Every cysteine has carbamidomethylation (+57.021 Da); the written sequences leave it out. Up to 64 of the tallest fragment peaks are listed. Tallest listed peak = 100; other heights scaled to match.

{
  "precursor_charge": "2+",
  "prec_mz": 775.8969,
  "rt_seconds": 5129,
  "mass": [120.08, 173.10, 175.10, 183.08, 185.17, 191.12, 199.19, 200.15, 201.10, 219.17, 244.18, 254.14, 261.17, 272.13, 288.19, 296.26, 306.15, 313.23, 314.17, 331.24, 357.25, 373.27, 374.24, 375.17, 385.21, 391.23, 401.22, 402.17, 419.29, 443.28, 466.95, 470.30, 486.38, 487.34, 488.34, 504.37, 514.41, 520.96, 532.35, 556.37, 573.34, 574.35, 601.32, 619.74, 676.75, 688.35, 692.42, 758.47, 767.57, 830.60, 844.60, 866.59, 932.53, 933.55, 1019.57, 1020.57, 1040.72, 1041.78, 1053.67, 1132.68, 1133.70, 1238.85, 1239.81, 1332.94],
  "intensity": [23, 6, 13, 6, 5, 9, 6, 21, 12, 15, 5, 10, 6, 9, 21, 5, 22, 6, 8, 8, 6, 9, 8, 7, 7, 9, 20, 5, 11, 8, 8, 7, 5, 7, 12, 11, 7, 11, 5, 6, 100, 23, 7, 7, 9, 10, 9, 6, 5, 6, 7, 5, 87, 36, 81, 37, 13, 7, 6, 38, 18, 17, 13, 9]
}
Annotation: y1+ 175.10; y5+ 573.34; y6+ 688.35; y8+ 932.53; y8++ 466.95; y9+ 1019.57; y10+ 1132.68; b2+ 219.17; b3+ 306.15; b4+ 419.29; b5+ 532.35; y2-H2O+ 272.13; y5-NH3+ 556.37; b3-H2O+ 288.19; b4-H2O+ 401.22; b5-H2O+ 514.41; b6-H2O+ 601.32; a2+ 191.12; a4+ 391.23; a5+ 504.37; b4-H2O+ M+1 402.17; y5+ M+1 574.35; y8+ M+1 933.55; y9+ M+1 1020.57; y10+ M+1 1133.70
First choice: FASLLSPFDPSVDR
Reliability: almost certain, 99%
Modifications: none | Monoisotopic mass: 1549.7777 Da | Precursor mass error: +1.0 ppm | Share of listed intensity explained: 64% | Backbone bonds with an ion: 8 of 13

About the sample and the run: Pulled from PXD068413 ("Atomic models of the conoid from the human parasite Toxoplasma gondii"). The specimen is from Toxoplasma gondii. The enzyme used for digestion was trypsin. Mass spectrometer: Orbitrap Eclipse. Fragments were measured at unit resolution, so match them within 0.5 m/z.